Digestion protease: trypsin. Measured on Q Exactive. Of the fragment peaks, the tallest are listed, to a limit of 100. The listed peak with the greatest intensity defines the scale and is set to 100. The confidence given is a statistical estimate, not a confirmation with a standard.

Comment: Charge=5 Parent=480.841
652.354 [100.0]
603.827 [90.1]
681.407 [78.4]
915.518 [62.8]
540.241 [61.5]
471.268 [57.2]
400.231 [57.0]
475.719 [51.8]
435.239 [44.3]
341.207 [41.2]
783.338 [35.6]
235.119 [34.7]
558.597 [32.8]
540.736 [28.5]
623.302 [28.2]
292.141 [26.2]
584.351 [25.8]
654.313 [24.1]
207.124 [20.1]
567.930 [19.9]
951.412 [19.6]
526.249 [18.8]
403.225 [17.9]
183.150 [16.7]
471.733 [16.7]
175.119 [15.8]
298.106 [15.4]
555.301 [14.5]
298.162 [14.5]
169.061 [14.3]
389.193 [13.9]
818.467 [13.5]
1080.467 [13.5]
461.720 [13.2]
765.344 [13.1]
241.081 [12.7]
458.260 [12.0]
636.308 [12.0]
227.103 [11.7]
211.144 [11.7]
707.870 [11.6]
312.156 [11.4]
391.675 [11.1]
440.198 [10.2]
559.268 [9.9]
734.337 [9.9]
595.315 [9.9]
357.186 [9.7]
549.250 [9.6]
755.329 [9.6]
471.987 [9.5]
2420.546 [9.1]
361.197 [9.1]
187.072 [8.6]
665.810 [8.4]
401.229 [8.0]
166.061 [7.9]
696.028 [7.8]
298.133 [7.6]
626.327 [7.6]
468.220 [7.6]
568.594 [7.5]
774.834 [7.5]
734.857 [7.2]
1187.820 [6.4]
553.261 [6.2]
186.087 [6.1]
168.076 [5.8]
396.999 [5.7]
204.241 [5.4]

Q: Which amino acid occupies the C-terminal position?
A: Residue: arginine (R).

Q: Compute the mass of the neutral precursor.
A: That works out to 2399.169 Da: (m/z − 1.00728) × 5.

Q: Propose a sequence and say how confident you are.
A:
1. QGEEAREPAEPPGHPHPLAPQR, 0.99

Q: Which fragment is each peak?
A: y1 175.12 | y3 400.23 | y4 471.27 | y5 584.35 | y6 681.41 | y6^2+ 341.21 | y7 818.47 | y8 915.52 | y8^2+ 458.26 | y10^2+ 555.30 | y11^2+ 603.83 | y12^2+ 652.35 | y12^3+ 435.24 | y19^3+ 696.03 | b2 186.09 | b10^2+ 549.25 | y7-17^2+ 401.23 | y11-17^2+ 595.32 | y13-18^2+ 707.87 | b2-18 168.08 | b2-17 169.06 | b3-17 298.11 | b7-17 783.34 | b7-18^2+ 391.68 | b8-18^2+ 440.20 | b9-17 951.41 | b9-18^2+ 475.72 | b10-17 1080.47 | b10-18^2+ 540.24 | b10-17^2+ 540.74 | b13-18^2+ 665.81 | b14-18^2+ 734.34 | internal PL-28 183.15 | internal GE 187.07 | internal HP-28 207.12 | internal PL 211.14 | internal EP 227.10 | internal HP 235.12 | internal PGH 292.14 | internal EAR 357.19 | internal PPGH 389.19 | internal PGHPH 526.25 | internal PPGHPH 623.30

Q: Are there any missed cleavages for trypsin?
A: The peptide has 1, after R6.

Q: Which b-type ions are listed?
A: b2 and b10.